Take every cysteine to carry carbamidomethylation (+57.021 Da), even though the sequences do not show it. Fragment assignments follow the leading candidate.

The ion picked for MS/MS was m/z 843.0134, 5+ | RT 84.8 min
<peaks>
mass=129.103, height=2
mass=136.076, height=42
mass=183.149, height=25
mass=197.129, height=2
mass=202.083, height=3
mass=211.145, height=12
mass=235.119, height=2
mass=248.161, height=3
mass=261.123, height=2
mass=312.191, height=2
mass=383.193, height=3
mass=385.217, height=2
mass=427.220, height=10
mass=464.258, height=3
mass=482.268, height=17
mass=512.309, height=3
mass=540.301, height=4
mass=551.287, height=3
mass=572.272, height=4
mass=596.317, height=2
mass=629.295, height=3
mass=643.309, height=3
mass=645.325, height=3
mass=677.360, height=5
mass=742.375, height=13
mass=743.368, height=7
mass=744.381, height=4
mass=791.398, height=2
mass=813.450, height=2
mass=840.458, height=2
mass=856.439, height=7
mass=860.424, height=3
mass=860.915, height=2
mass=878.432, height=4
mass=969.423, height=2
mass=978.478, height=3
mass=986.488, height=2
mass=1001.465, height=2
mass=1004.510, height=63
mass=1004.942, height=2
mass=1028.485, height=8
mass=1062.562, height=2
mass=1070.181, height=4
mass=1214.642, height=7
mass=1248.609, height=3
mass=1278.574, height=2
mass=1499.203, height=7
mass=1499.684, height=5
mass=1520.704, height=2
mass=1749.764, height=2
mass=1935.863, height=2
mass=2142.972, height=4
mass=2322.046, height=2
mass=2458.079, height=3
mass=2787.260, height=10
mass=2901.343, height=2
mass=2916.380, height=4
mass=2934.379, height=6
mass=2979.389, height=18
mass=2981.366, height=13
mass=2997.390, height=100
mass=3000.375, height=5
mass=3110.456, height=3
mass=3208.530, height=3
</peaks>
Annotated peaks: 248.161 = y2+ | 385.217 = y3+ | 482.268 = y4+ | 596.317 = y5+ | 856.439 = y7+ | 1028.485 = y9+ | 1278.574 = y11+ | 1520.704 = y13+ | 1749.764 = y15+ | 1935.863 = y17+ | 2458.079 = y22+ | 2787.260 = y25+ | 2997.390 = y27+ | 1499.203 = y27++ | 3110.456 = y28+ | 197.129 = b2+ | 572.272 = b5+ | 629.295 = b6+ | 742.375 = b7+ | 1004.510 = b9+ | 1214.642 = b11+ | 978.478 = b27+++ | 129.103 = y1-H2O+ | 464.258 = y4-H2O+ | 2979.389 = y27-H2O+ | 986.488 = b9-H2O+ | 183.149 = int(PL-CO) | 202.083 = int(NS) | 211.145 = int(PL) | 235.119 = int(PH) | 261.123 = int(PY) | 312.191 = int(PLT) | 383.193 = int(PN[+0.9840]GI) | 427.220 = int(PLTD) | 540.301 = int(PLTDI) | 643.309 = int(PYPN[+0.9840]GI) | 645.325 = int(PN[+0.9840]GIVY) | 677.360 = int(PLTDIH) | 136.076 = imm Y
Ranked matches:
1. VPYPN[+0.9840]GIVYPLPLTDIHNSLAADNDKNSYGDLM[+15.9949]NPHTK, fairly high
Calculated mass: 4210.0317 Da
Error: -0.3 ppm
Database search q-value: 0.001
From protein: Merozoite surface protein 1 (MSP1, Q8I0U8)
Taxon: Plasmodium falciparum
Order taken from the database: V1-P2, Y3-N5, V8-Y9, P12-L13, T14-I16, H17-A21, A22-D23, N24-D25, K26-N27, S28-Y29, G30-D31, L32-M33, T37-K38

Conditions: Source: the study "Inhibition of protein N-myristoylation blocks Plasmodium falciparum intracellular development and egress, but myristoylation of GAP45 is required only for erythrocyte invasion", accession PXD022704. The sample was taken from Plasmodium falciparum 3D7. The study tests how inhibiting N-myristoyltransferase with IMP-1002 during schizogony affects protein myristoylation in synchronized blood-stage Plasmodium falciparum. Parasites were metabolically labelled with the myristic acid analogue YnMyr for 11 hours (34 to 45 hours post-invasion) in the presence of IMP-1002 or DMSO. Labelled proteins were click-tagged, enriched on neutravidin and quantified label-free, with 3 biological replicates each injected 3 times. Sample details: strain: 3D7; material: schizont-stage parasites (saponin-lysed infected erythrocytes); treatment: vehicle (DMSO); time: 11 hours labelling, 34 to 45 hours post-invasion; medium: RPMI 1640 with Albumax II; extract: YnMyr-labelled proteins, neutravidin enriched. For digestion, trypsin was used. The data come from Q Exactive.